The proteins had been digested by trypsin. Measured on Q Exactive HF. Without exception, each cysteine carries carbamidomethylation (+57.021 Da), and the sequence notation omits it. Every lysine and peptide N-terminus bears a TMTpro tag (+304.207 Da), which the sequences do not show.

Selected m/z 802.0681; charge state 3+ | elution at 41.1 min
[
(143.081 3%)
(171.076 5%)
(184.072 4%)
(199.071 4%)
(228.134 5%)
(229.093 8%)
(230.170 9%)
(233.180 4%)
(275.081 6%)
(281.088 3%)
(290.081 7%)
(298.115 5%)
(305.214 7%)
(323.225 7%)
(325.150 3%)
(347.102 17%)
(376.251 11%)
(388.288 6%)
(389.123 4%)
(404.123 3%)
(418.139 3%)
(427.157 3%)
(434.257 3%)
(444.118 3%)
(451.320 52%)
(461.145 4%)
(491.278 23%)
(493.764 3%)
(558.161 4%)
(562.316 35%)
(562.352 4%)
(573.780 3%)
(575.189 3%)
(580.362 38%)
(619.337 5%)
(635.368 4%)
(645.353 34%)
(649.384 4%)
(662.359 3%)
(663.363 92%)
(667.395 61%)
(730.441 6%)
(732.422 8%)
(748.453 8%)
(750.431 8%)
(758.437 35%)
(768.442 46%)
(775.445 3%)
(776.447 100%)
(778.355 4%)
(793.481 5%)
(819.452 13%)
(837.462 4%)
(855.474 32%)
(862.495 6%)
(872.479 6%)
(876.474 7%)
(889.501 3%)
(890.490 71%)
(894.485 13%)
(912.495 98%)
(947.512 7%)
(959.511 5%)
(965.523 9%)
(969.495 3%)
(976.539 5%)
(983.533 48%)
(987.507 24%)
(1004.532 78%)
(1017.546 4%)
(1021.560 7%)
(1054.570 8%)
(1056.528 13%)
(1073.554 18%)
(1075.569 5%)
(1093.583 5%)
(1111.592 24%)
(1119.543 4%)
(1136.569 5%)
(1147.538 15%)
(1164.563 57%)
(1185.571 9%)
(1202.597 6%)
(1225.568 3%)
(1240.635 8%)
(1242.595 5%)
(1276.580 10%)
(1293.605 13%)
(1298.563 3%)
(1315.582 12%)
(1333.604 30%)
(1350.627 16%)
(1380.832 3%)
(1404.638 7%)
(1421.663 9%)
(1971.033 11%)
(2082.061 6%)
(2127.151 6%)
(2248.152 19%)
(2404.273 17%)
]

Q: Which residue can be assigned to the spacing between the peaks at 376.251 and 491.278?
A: Measured gap 115.027 versus residue mass 115.027: a match to aspartate (D).

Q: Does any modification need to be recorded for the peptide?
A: No.

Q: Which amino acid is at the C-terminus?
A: Lysine (K).

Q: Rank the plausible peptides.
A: ADATLNNCEGAAGSTSEK (confidence 99%)

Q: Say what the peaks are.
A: y1 451.320 | y2 580.362 | y3 667.395 | y4 768.442 | y5 855.474 | y6 912.495 | y7 983.533 | y8 1054.570 | y9 1111.592 | y10 1240.635 | b1 376.251 | b2 491.278 | b3 562.316 | b4 663.363 | b5 776.447 | b6 890.490 | b7 1004.532 | b8 1164.563 | b9 1293.605 | b10 1350.627 | b11 1421.663 | y2-H2O 562.352 | y3-H2O 649.384 | y4-H2O 750.431 | y5-H2O 837.462 | y6-H2O 894.485 | y7-H2O 965.523 | y9-H2O 1093.583 | b4-H2O 645.353 | b5-H2O 758.437 | b6-H2O 872.479 | b7-NH3 987.507 | b8-NH3 1147.538 | b9-NH3 1276.580 | b10-NH3 1333.604 | b11-NH3 1404.638 | a4 635.368 | a5 748.453 | a6 862.495 | a7 976.539 | a8 1136.569 | parent²⁺ 1202.597 | internal AA 143.081 | internal LN 228.134 | internal NN 229.093 | internal NC 275.081 | internal CE 290.081 | internal CEG 347.102 | internal NNC 389.123 | internal NCE 404.123 | internal CEGA 418.139 | internal NCEG 461.145 | intact tag 305.214

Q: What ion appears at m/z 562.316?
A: The peak at m/z 562.316 is b3: the first 3 residues (ADA), charge 1+.

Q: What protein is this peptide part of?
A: AN1-type zinc finger protein 5 (Zfand5, B5DF11), residues 69 to 86.

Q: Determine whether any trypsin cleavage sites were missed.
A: No, none.